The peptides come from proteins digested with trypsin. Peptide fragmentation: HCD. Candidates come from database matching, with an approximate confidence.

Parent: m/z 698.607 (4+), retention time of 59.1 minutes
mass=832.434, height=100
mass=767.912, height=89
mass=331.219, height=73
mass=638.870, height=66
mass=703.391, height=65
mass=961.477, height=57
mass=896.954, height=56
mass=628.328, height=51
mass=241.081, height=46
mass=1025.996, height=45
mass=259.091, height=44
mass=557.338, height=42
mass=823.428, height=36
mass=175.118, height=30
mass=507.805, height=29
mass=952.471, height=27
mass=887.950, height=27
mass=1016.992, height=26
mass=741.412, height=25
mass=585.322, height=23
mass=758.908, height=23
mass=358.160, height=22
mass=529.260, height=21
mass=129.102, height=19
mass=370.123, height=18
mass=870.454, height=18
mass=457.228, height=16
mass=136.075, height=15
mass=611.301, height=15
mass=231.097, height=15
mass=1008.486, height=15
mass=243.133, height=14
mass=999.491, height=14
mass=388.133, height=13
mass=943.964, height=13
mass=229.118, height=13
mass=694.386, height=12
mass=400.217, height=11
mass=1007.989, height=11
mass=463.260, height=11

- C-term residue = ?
  Residue: arginine (R).

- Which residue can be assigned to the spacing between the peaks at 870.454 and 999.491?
  Measured gap 129.037 versus residue mass 129.043: a match to glutamate (E).

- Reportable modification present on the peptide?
  Yes, namely carbamylation on the N-terminus.

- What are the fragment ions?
  136.08  imm. Y
175.12  y1
229.12  int(VE)
231.10  int(EE-CO)
241.08  int(EE-H2O)
243.13  int(LE)
259.09  int(EE)
331.22  y2
358.16  int(VEE)
370.12  int(EEE-H2O)
388.13  int(EEE)
400.22  b3
457.23  int(VEEV)
507.81  y8^2
529.26  b4
557.34  y9^2
611.30  b5-NH3
628.33  b5
638.87  y10^2
694.39  y11-H2O^2
703.39  y11^2
741.41  b6
758.91  y12-H2O^2
767.91  y12^2
823.43  y13-H2O^2
832.43  y13^2
870.45  b7
887.95  y14-H2O^2
896.95  y14^2
952.47  y15-H2O^2
961.48  y15^2
999.49  b8
1016.99  y16-H2O^2
1026.00  y16^2

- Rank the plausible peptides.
  1. (carb)-KVEEVLEEEEEEYVVEKVLDRR - 0.99

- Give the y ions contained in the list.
  y1, y2, y8, y9, y10, y11, y12, y13, y14, y15 and y16.